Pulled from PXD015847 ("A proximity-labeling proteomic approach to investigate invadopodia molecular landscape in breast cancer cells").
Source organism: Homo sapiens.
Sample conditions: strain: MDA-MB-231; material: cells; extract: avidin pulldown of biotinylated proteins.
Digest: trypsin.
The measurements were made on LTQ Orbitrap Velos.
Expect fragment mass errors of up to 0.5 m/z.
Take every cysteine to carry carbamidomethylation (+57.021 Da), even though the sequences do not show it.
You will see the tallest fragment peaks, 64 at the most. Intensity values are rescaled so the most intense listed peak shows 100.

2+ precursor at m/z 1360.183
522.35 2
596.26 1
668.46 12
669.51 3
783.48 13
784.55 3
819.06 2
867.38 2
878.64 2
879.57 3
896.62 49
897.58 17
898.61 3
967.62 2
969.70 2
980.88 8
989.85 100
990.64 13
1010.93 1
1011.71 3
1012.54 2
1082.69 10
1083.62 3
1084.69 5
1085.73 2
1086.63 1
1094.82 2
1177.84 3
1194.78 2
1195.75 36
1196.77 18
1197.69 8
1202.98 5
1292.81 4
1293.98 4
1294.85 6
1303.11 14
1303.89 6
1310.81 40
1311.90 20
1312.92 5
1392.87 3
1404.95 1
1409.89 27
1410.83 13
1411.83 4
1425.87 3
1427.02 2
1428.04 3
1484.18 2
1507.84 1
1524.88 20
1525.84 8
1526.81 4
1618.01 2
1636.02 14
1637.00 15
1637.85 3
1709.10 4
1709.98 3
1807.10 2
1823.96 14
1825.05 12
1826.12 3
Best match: DAEVIVDWRPLDDALDSSSILYAR
Match probability: 0.90
Close rivals: none found
Modified residues: none | Molecular formula: C120H187N31O41 | Calculated monoisotopic mass: 2718.3501 Da | Bonds covered: 10 of 23 | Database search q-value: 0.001 | Measured neutral mass: 2718.351 Da
Fragment annotation: 522.35 = y(4), 896.62 = y(8), 1011.71 = y(9), 1195.75 = y(11), 1310.81 = y(12), 1425.87 = y(13), 1636.02 = y(15), 989.85 = y(17) 2+, 1202.98 = y(21) 2+, 1303.11 = y(23) 2+, 1084.69 = b(9), 1294.85 = b(11), 1409.89 = b(12), 1524.88 = b(13), 1709.10 = b(15), 1823.96 = b(16), 878.64 = y(8)-H2O, 879.57 = y(8)-NH3, 1177.84 = y(11)-H2O, 1292.81 = y(12)-H2O, 1618.01 = y(15)-H2O, 1392.87 = b(12)-NH3, 1507.84 = b(13)-NH3, 1807.10 = b(16)-NH3, 897.58 = y(8) iso1, 1012.54 = y(9) iso1, 1085.73 = b(9) iso1, 1196.77 = y(11) iso1, 1311.90 = y(12) iso1, 1410.83 = b(12) iso1, 1427.02 = y(13) iso1, 1525.84 = b(13) iso1, 1637.00 = y(15) iso1, 1709.98 = b(15) iso1, 1825.05 = b(16) iso1